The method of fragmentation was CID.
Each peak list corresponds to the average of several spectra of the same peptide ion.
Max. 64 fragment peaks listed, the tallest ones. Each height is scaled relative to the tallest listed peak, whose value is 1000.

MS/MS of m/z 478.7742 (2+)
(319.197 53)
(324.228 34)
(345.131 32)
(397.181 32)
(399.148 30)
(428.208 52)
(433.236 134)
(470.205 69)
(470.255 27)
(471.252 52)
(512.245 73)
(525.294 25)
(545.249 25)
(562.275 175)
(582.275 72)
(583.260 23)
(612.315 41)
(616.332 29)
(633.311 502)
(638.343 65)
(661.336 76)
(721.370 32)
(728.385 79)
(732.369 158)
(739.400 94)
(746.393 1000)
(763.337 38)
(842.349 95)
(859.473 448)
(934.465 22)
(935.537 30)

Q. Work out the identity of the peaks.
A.
m/z 319.197: y3
m/z 433.236: y4
m/z 562.275: y5
m/z 633.311: y6
m/z 746.393: y7
m/z 859.473: y8
m/z 324.228: b3
m/z 638.343: b6
m/z 739.400: b7
m/z 545.249: y5-NH3
m/z 728.385: y7-H2O
m/z 721.370: b7-H2O
m/z 470.255: parent-NH3++
m/z 345.131: int ENT
m/z 428.208: int IAEN

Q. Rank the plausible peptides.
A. PIIAENTAK
Probability: 99%